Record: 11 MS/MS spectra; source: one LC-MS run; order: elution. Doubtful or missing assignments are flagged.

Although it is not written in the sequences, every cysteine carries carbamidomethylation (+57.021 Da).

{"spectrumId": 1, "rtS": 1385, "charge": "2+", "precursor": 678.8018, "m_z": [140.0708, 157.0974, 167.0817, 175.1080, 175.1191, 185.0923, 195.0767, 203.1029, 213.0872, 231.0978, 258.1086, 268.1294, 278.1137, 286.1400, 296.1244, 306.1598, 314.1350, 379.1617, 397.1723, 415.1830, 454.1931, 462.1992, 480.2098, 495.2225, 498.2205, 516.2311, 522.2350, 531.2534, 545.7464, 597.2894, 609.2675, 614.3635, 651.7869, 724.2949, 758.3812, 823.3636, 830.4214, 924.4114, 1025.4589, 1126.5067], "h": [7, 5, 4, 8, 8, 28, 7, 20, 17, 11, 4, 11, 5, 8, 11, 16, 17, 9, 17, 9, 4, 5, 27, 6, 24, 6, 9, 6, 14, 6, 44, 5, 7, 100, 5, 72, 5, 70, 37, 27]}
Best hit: ETTTTVDSSEMR [0.99]
Calculated monoisotopic mass: 1355.5875 Da | Explained intensity: 67% | Source protein: Outer membrane porin (SMUL_0926, A0AA86AMI0) | Protein's organism: Sulfurospirillum multivorans | Order not fixed by the main ion series: E1-T2, S9-E10
Explained peaks: y1 175.1191, a2 203.1029, b2-H2O 213.0872, b2 231.0978, y2 306.1598, b3-H2O 314.1350, b4-H2O 415.1830, y8-NH3++ 454.1931, b5-H2O 516.2311, y4 522.2350, y5 609.2675, y6 724.2949, y7 823.3636, y8 924.4114, y9 1025.4589, y10 1126.5067

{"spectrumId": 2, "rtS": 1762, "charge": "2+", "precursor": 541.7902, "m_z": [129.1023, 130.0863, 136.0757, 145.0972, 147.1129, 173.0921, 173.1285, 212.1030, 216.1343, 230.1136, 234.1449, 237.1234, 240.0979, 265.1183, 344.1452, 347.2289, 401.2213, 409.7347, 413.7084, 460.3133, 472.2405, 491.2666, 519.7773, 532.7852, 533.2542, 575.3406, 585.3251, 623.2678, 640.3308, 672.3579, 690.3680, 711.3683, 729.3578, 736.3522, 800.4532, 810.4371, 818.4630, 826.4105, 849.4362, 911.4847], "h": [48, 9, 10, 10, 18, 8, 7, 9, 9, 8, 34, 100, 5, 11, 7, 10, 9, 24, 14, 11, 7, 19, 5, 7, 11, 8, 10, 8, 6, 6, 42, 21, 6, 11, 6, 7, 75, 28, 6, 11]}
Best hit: KDDYSITIK [0.60]; or another sequence or form [0.40]
Explained peaks: y1-H2O 129.1023, y1-NH3 130.0863, immonium Y 136.0757, y1 147.1129, a2 216.1343, precursor-H2O++ 532.7852
Probable second peptide in the scan: TATVATFTSGK/2 at m/z 542.29, with b2 173.0921, y6 640.3308, y7 711.3683, y8 810.4371, y9 911.4847

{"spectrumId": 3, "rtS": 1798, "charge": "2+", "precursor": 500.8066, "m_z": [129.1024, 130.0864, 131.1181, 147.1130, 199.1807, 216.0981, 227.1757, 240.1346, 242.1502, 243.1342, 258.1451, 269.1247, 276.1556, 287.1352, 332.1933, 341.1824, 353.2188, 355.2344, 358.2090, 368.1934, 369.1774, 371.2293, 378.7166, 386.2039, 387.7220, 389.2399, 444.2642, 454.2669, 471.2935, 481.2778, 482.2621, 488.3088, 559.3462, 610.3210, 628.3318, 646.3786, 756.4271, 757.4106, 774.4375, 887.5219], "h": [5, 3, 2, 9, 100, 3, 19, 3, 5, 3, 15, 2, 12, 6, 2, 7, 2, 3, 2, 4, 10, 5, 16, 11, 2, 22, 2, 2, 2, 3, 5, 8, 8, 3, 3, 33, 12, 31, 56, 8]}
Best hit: LIQSAVIEK [0.99]
Calculated monoisotopic mass: 999.5964 Da | Explained intensity: 89% | Order not fixed by the main ion series: none
Explained peaks: y1-H2O 129.1024, y1-NH3 130.0864, y1 147.1130, a2 199.1807, internal QS 216.0981, b2 227.1757, internal IQ 242.1502, internal IE 243.1342, y2-H2O 258.1451, internal QSA-H2O 269.1247, y2 276.1556, internal QSA 287.1352, b3 355.2344, y3-H2O 371.2293, y7-H2O++ 378.7166, internal QSAV 386.2039, y7++ 387.7220, y3 389.2399, y8++ 444.2642, y4 488.3088, y5 559.3462, y6 646.3786, y7-H2O 756.4271, y7-NH3 757.4106, y7 774.4375, y8 887.5219

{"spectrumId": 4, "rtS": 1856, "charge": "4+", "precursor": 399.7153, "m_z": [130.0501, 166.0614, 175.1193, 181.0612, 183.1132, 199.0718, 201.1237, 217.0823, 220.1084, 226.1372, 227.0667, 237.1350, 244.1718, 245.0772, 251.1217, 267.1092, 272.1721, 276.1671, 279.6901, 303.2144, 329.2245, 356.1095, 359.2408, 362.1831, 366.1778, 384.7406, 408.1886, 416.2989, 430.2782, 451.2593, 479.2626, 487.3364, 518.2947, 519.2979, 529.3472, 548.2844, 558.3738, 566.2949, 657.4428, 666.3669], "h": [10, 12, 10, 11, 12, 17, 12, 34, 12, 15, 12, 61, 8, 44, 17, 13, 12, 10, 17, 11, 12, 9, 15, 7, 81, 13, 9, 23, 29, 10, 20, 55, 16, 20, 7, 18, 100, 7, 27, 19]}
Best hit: VHELSEDEVAAIRK [0.99]
Calculated monoisotopic mass: 1594.8315 Da | Explained intensity: 72% | Source protein: Small ribosomal subunit protein uS13 (rpsM, A0AA86AQA8) | Protein's organism: Sulfurospirillum multivorans | Order not fixed by the main ion series: V1-H2, D7-E8, R13-K14
Explained peaks: internal LS-H2O 183.1132, internal SE-H2O 199.0718, internal LS 201.1237, internal SE 217.0823, internal ED-H2O 227.0667, b2 237.1350, y4++ 244.1718, internal ED 245.0772, internal HE 267.1092, y5++ 279.6901, y2 303.2144, y6++ 329.2245, b3 366.1778, y7-H2O++ 384.7406, y3 416.2989, y8++ 451.2593, b4 479.2626, y4 487.3364, b5-H2O 548.2844, y5 558.3738, b5 566.2949, y6 657.4428

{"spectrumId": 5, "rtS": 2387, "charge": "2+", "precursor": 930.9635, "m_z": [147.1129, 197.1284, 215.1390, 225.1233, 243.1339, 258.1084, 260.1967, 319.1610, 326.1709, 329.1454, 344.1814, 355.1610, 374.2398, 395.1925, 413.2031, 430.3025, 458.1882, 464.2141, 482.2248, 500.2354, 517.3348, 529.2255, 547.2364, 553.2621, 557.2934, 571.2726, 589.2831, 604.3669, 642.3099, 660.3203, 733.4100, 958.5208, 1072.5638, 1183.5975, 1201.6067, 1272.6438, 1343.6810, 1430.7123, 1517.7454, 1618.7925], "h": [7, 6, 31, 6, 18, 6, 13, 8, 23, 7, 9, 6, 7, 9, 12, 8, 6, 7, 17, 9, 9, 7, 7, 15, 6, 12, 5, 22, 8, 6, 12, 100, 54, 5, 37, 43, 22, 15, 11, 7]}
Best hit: EITSSAAENPQESSGILK [0.99]
Calculated monoisotopic mass: 1859.9113 Da | Explained intensity: 85% | Source protein: Type II secretion system protein E (SMUL_1489, A0AA86ALP8) | Protein's organism: Sulfurospirillum multivorans | Order not fixed by the main ion series: E1-I2, P10-Q11, G15-I16
Explained peaks: y1 147.1129, a2 215.1390, b2-H2O 225.1233, b2 243.1339, internal QE 258.1084, y2 260.1967, b3-H2O 326.1709, b3 344.1814, internal PQE 355.1610, b4-H2O 413.2031, y4 430.3025, b5-H2O 500.2354, y5 517.3348, internal PQESS 529.2255, b6-H2O 571.2726, b6 589.2831, y6 604.3669, b7-H2O 642.3099, b7 660.3203, y7 733.4100, y9 958.5208, y10 1072.5638, y11-H2O 1183.5975, y11 1201.6067, y12 1272.6438, y13 1343.6810, y14 1430.7123, y15 1517.7454, y16 1618.7925

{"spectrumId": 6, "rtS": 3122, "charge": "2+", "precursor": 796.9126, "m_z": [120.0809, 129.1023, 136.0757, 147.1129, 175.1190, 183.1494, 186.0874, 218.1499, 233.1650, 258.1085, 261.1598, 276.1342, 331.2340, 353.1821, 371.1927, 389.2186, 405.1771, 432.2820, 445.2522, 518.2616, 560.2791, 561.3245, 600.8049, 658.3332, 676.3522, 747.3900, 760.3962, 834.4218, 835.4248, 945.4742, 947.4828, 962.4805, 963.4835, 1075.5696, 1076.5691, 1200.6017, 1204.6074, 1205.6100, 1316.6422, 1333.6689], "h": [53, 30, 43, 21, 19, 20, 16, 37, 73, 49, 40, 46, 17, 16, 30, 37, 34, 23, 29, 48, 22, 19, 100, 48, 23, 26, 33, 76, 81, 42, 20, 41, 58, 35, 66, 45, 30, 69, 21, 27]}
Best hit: IFQELQSADETIAK [0.99]
Calculated monoisotopic mass: 1591.8094 Da | Explained intensity: 57% | Source protein: diguanylate cyclase (SMUL_0757, A0AA86AM56) | Protein's organism: Sulfurospirillum multivorans | Order not fixed by the main ion series: I1-F2
Explained peaks: immonium F 120.0809, y1-H2O 129.1023, y1 147.1129, y2 218.1499, a2 233.1650, internal QE 258.1085, b2 261.1598, internal FQ 276.1342, y3 331.2340, internal QEL-H2O 353.1821, internal QEL 371.1927, b3 389.2186, internal FQE 405.1771, y4 432.2820, b4 518.2616, y5 561.3245, y6 676.3522, y7 747.3900, y8 834.4218, y8 M+1 835.4248, y9 962.4805, y10 1075.5696, y11 1204.6074

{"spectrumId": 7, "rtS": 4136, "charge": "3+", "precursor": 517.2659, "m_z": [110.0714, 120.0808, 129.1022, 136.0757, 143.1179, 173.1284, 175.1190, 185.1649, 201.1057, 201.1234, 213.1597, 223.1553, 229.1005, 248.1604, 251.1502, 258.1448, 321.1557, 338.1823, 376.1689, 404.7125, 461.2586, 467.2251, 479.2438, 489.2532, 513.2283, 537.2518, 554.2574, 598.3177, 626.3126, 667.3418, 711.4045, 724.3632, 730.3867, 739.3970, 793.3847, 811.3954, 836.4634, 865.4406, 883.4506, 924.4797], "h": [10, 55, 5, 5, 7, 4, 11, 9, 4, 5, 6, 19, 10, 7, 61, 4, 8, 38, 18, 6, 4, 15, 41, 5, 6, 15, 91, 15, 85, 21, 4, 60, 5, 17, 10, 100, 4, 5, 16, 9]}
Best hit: HLPMFLSGLSEYR [0.99]
Calculated monoisotopic mass: 1548.7759 Da | Explained intensity: 92% | Source protein: Oxidoreductase, YkgE/YkgF-like (SMUL_1318, A0AA86ALB8) | Protein's organism: Sulfurospirillum multivorans | Order not fixed by the main ion series: H1-L2, P3-M4
Explained peaks: immonium H 110.0714, immonium F 120.0808, immonium Y 136.0757, internal LS-CO 173.1284, y1 175.1190, internal PM-CO 201.1057, internal LS 201.1234, a2 223.1553, internal PM 229.1005, b2 251.1502, internal LSG 258.1448, y2-NH3 321.1557, y2 338.1823, internal PMF 376.1689, b7-H2O++ 404.7125, y3 467.2251, b4 479.2438, internal LPMF 489.2532, y4 554.2574, a5 598.3177, b5 626.3126, y5 667.3418, a6 711.4045, y6 724.3632, b6 739.3970, y7-H2O 793.3847, y7 811.3954, b8-H2O 865.4406, b8 883.4506, y8 924.4797

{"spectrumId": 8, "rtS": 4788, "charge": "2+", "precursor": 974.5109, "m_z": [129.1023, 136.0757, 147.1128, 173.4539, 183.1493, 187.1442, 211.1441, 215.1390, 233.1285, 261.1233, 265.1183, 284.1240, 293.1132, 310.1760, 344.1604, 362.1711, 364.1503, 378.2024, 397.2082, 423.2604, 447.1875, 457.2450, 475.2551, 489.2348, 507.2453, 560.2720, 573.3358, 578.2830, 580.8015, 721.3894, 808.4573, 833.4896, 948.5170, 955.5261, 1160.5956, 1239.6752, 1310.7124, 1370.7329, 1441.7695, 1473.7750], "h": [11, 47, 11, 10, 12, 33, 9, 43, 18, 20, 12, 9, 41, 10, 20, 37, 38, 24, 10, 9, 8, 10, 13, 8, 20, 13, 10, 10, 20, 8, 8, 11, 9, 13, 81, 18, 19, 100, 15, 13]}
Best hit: TLYEAPLPDDFLQNALK [0.99]
Calculated monoisotopic mass: 1946.9989 Da | Explained intensity: 70% | Source protein: GGDEF/EAL domain-containing signaling protein (SMUL_1250, A0AA86AKY7) | Protein's organism: Sulfurospirillum multivorans | Order not fixed by the main ion series: T1-L2, P6-L7, P8-D9, F11-L12, Q13-L16
Explained peaks: y1-H2O 129.1023, immonium Y 136.0757, y1 147.1128, internal PL-CO 183.1493, a2 187.1442, internal PL 211.1441, b2 215.1390, internal YE-CO 265.1183, internal YE 293.1132, internal YEA 364.1503, b3 378.2024, b4-H2O 489.2348, b4 507.2453, b5-H2O 560.2720, y5 573.3358, b5 578.2830, y10++ 580.8015, y13++ 721.3894, y7 833.4896, y8 948.5170, y10 1160.5956, y12 1370.7329, y13 1441.7695

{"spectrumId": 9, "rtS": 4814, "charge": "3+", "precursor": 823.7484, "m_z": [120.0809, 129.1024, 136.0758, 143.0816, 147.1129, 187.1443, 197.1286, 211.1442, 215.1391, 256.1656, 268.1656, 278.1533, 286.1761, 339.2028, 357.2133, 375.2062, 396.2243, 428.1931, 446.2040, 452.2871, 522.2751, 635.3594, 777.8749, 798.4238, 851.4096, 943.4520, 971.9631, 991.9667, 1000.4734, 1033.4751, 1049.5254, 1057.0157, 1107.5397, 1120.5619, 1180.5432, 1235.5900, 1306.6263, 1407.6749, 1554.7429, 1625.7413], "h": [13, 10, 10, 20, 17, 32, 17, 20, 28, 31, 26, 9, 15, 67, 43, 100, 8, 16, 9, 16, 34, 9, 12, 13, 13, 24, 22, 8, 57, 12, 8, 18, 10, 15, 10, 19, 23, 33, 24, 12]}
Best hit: AALTLGGPSFFTADANHYLFPMK [0.99]
Calculated monoisotopic mass: 2468.2199 Da | Explained intensity: 90% | Source protein: Diguanylate cyclase (SMUL_2727, A0AA86DZ46) | Protein's organism: Sulfurospirillum multivorans | Order not fixed by the main ion series: P8-S9, N16-H17
Explained peaks: immonium F 120.0809, y1-H2O 129.1024, immonium Y 136.0758, b2 143.0816, y1 147.1129, internal LT-CO 187.1443, internal LT-H2O 197.1286, internal LT 215.1391, b3 256.1656, internal ALT-H2O 268.1656, y2 278.1533, internal ALT 286.1761, b4-H2O 339.2028, b4 357.2133, y3 375.2062, b5-H2O 452.2871, y4 522.2751, y5 635.3594, y13++ 777.8749, y6 798.4238, y14++ 851.4096, y16++ 943.4520, y17++ 971.9631, y18-NH3++ 991.9667, y18++ 1000.4734, y8 1049.5254, y19++ 1057.0157, y20++ 1107.5397, y9 1120.5619, y10 1235.5900, y11 1306.6263, y12 1407.6749, y13 1554.7429

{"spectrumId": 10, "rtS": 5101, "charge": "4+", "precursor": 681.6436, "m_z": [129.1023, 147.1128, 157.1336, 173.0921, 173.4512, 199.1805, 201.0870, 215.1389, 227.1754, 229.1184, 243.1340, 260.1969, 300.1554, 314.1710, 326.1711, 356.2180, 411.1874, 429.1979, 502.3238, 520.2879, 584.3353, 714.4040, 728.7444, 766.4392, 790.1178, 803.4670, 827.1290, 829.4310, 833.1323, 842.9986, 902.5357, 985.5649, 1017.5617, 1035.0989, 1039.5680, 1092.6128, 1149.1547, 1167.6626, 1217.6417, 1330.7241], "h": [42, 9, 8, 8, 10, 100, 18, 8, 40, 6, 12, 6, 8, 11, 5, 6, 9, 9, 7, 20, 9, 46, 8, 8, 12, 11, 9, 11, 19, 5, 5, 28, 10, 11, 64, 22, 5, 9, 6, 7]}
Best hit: LLEAIDVGIDKYLIKPIDPDELLK [0.99]
Calculated monoisotopic mass: 2722.5408 Da | Explained intensity: 90% | Source protein: Two-component response regulator (SMUL_2656, A0AA86AQE9) | Protein's organism: Sulfurospirillum multivorans | Order not fixed by the main ion series: G8-D10, L13-K15, P16-I17, P19-D20, E21-L22
Explained peaks: y1-H2O 129.1023, y1 147.1128, internal EA-CO 173.0921, a2 199.1805, internal EA 201.0870, internal LE-CO 215.1389, b2 227.1754, internal ID 229.1184, internal LE 243.1340, y2 260.1969, internal AID 300.1554, internal LEA 314.1710, internal PID 326.1711, b3 356.2180, internal EAID 429.1979, y4 502.3238, y9++ 520.2879, b11++ 584.3353, y6 714.4040, y19+++ 728.7444, y20+++ 766.4392, y21+++ 790.1178, y7 829.4310, y22+++ 833.1323, b15++ 842.9986, y17++ 985.5649, y18++ 1035.0989, b10 1039.5680, y19++ 1092.6128, y20++ 1149.1547, b11 1167.6626, b12 1330.7241

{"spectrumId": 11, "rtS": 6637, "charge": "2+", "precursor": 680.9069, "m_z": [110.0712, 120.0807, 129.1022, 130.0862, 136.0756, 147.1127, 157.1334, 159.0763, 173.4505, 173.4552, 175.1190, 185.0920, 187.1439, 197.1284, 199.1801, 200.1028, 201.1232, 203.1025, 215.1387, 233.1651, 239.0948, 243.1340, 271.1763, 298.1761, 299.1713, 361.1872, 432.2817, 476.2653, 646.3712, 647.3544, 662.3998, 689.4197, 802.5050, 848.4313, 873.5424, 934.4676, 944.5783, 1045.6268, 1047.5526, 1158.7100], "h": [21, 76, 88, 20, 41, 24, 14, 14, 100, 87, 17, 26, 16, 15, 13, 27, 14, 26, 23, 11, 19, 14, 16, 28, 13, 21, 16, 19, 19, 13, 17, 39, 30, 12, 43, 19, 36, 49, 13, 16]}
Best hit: TTLTAAISAVLATK [0.99]
Calculated monoisotopic mass: 1359.7973 Da | Explained intensity: 39% | Source protein: Elongation factor Tu (tuf, A0AA86DX87) | Protein's organism: Sulfurospirillum multivorans | Order not fixed by the main ion series: S8-V10, L11-T13
Explained peaks: y1-H2O 129.1022, y1-NH3 130.0862, y1 147.1127, b2-H2O 185.0920, b2 203.1025, b3-H2O 298.1761, y4 432.2817, y7 689.4197, y8 802.5050, y9 873.5424, y10 944.5783, y11 1045.6268, y12 1158.7100

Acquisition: Species listed for the study: Sulfurospirillum multivorans and Sulfurospirillum cavolei NBRC 109482. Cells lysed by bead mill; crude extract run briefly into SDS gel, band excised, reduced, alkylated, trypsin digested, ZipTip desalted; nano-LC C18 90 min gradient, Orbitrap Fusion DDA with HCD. Recorded for this sample: material: cells; extract: crude extract, short SDS gel cleanup. The proteins were cleaved with trypsin. Setup: Orbitrap Fusion, HCD.